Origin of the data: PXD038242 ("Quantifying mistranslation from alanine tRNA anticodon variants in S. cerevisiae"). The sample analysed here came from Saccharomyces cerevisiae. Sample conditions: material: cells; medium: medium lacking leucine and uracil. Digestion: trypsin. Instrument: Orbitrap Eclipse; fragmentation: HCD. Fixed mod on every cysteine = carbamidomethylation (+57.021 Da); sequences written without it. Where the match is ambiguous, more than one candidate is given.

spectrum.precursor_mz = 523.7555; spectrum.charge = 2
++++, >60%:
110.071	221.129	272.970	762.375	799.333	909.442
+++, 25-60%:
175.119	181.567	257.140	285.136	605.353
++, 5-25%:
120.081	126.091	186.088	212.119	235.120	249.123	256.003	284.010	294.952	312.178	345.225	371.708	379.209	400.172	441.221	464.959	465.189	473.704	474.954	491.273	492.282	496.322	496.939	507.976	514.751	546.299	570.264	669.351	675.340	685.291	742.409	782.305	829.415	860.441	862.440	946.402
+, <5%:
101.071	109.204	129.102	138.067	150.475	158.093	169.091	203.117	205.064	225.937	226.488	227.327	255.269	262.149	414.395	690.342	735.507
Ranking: {"HFSESNK(+42.01)R": 0.99}
Mods: acetylation on K7; Calculated mass: 1045.4941 Da; Intensity explained: 43%; From protein: Serine/threonine-protein kinase GIN4 (GIN4, Q12263); Protein positions: 803-810
Fragment ions: 175.119 -> y1 +R, 345.225 -> y2 +K(+42.01), 546.299 -> y4 +SN, 675.340 -> y5 +E, 762.375 -> y6 +S, 909.442 -> y7 +F, 285.136 -> b2 +HF, 158.093 -> y1-NH3, 257.140 -> a2, 514.751 -> precursor-H2O²⁺, 110.071 -> immonium H, 120.081 -> immonium F, 126.091 -> immonium K(ac)-NH3